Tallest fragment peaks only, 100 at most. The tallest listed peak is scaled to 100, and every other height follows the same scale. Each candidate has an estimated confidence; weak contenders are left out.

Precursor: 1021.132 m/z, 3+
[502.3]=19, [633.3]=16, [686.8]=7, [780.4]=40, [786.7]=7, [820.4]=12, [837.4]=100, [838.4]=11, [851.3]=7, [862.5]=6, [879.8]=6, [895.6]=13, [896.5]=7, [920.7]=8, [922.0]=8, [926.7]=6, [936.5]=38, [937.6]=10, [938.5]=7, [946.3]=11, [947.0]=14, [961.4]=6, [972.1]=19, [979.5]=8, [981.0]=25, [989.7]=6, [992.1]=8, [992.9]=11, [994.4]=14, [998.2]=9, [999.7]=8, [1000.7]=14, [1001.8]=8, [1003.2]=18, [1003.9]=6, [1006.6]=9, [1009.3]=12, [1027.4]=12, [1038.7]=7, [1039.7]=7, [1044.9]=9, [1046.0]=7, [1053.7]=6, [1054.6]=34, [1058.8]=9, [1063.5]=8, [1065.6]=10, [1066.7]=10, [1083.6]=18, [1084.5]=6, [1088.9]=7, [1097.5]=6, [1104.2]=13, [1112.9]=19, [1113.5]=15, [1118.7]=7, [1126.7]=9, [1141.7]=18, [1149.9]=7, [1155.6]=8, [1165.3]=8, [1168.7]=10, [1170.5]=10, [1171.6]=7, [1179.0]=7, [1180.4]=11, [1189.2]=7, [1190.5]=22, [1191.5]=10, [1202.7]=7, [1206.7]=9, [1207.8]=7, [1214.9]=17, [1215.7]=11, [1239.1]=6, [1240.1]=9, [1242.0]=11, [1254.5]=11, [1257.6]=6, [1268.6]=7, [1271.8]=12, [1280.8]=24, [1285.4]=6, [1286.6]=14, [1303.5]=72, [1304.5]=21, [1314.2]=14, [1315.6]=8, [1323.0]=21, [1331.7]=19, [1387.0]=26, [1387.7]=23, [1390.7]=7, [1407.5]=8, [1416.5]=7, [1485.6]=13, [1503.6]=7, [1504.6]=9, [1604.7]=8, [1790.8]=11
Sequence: NDGLYDDYAYISLTDATSFVGFMNVNR
ID confidence: 0.99
Other contenders: nothing close
Explained intensity: 53%; Cleavages seen: 17 of 26; Protein: Oligopeptide transport system substrate-binding protein (SAMN02745229_00303, A0A1M5QH46); Protein positions: 462-488; Organism: Butyrivibrio fibrisolvens
Ions assigned: [(502.3, "y4"), (633.3, "y5"), (780.4, "y6"), (820.4, "y7-17"), (837.4, "y7"), (838.4, "y7 iso1"), (851.3, "b15-18(2+)"), (936.5, "y8"), (937.6, "y8 iso1"), (981.0, "b18-18(2+)"), (1027.4, "b9"), (1053.7, "y19(2+)"), (1054.6, "b19-18(2+)"), (1063.5, "b19(2+)"), (1065.6, "y9-18"), (1083.6, "y9"), (1084.5, "y9 iso1"), (1104.2, "b20-18(2+)"), (1112.9, "b20(2+)"), (1141.7, "b21(2+)"), (1170.5, "y10"), (1171.6, "y10 iso1"), (1190.5, "b10"), (1191.5, "b10 iso1"), (1271.8, "b23-18(2+) or y11"), (1280.8, "b23(2+)"), (1286.6, "b11-17"), (1303.5, "b11"), (1304.5, "b11 iso1"), (1331.7, "y23(2+)"), (1387.0, "b25(2+)"), (1390.7, "b12"), (1503.6, "b13"), (1604.7, "b14"), (1790.8, "b16")]

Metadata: Sample conditions: medium: YCFA medium. Protein cleavage by trypsin. Frag. method: CID. Fragments were measured at unit resolution, so match them within 0.5 m/z.